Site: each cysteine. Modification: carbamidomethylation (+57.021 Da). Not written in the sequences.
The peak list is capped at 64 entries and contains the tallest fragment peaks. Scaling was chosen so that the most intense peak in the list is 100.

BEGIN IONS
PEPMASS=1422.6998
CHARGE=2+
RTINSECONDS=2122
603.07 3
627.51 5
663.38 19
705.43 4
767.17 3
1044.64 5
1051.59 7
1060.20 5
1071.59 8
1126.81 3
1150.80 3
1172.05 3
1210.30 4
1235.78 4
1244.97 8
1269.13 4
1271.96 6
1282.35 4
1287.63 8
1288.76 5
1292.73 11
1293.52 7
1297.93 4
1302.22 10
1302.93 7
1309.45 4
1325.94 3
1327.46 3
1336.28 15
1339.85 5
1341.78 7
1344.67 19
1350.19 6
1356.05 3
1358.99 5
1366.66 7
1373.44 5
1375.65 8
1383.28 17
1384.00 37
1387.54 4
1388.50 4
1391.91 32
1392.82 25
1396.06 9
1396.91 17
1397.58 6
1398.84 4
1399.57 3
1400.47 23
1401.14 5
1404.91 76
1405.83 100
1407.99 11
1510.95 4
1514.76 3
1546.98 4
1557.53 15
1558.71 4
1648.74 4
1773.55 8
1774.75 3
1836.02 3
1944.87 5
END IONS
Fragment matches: y6 (663.38), y10 (1051.59), y13 (1373.44), y15 (1557.53), y23(2+) (1244.97), b9 (1071.59), b11 (1287.63), b12 (1400.47), y24-H2O(2+) (1292.73), b15-NH3 (1648.74), b11 13C (1288.76), y15 13C (1558.71)
Best match: KNNRQPYAVSELAGHQTSAESWGTGR - good, 90%
Modified residues: none
Calculated monoisotopic mass: 2843.3699 Da
Precursor error: +5.3 ppm
Explained intensity: 18%
Bond coverage: 7 of 25
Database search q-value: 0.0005
Protein: Large ribosomal subunit protein uL4 (RPL4, P36578)

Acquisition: The biological material was derived from Homo sapiens. Recorded for this sample: material: cultured cells; health: colorectal cancer; mixed cell lines: SW480 (non-metastatic) and SW620 (metastatic). Enzyme used for proteolysis: trypsin. Measurements were performed with LTQ Orbitrap Velos as the instrument. Fragment masses are of low resolution, good to about 0.5 m/z.